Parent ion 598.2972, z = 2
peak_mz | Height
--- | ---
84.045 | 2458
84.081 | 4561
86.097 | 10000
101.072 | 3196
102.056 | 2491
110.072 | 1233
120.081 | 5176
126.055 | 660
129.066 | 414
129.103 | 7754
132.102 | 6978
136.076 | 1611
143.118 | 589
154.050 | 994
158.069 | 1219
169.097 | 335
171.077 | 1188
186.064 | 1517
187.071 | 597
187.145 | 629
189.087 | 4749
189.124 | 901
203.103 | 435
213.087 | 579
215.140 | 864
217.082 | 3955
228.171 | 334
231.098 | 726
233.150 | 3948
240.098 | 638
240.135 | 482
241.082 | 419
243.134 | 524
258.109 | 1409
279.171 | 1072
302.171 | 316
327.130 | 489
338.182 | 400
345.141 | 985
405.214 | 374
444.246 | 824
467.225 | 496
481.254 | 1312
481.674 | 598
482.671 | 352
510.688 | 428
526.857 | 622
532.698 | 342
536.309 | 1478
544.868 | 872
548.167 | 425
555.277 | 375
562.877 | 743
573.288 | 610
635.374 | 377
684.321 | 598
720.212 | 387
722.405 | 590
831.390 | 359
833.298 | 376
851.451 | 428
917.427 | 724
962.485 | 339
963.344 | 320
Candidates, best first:
  SEQESVKEFL (firm)
Modifications: none
Chemical formula: C52H82N12O20
Precursor error: +2.5 ppm
Taxon: Homo sapiens
Precursor neutral mass: 1194.580 Da
Identified fragments:
  84.045 imm(E-H2O)
  84.081 imm(K-NH3)
  86.097 imm(L/I)
  101.072 imm(Q)
  102.056 imm(E)
  120.081 imm(F)
  132.102 y1
  189.087 a2
  217.082 b2
  228.171 internal VK
  240.098 internal EQ-H2O
  258.109 internal EQ
  279.171 y2
  327.130 b3-H2O
  345.141 b3
  405.214 internal KEF
  444.246 internal ESVK
  481.254 y8-H2O^2+
  536.309 y4
  635.374 y5
  722.405 y6
  851.451 y7
  917.427 b8
  962.485 y8-NH3

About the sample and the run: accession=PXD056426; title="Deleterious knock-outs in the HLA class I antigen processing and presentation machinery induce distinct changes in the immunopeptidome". Origin (species): Homo sapiens. Sample details: strain: HAP1; material: cultured cells; extract: HLA class I immunopeptides (W6/32 immunoprecipitation). Digestion: none; peptides measured without protease treatment. Tandem mass spectra were obtained on Q Exactive HF by means of HCD fragmentation.